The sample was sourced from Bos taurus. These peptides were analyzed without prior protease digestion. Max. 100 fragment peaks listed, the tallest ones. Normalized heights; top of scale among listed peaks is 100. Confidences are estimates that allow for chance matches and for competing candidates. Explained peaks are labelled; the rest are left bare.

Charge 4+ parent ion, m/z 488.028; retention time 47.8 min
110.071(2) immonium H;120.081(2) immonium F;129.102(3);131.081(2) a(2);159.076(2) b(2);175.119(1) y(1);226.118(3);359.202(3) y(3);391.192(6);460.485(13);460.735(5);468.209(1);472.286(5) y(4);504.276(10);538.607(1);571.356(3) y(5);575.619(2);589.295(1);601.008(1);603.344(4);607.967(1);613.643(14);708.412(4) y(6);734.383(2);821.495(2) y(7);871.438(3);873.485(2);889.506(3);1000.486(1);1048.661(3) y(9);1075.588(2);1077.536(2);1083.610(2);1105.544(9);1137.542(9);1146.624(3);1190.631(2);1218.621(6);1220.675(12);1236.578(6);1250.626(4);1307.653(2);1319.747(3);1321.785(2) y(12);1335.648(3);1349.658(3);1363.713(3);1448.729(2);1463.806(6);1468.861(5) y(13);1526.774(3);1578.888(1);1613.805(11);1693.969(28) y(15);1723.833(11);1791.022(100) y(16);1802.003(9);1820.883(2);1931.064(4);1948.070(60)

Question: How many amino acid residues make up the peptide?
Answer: 18 residues.

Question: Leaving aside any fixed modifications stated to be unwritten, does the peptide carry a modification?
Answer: None.

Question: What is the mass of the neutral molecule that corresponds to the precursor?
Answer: It comes to 1948.083 Da, via (m/z − 1.00728) × 4.

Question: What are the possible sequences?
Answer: {"GTPPQFSSVKVIHVISPR": "99%"}
Likely interfering peptide: LPQSYLIHEHMVITDR, charge 4, m/z 488.76; its peaks: y(3) 391.192, y(4) 504.276, b(5) 589.295, y(5) 603.344, y(6) 734.383, y(7) 871.438, y(8) 1000.486, y(9) 1137.542, b(10) 1218.621, y(10) 1250.626, b(11) 1349.658, y(11) 1363.713, b(12) 1448.729, y(12) 1526.774, y(13) 1613.805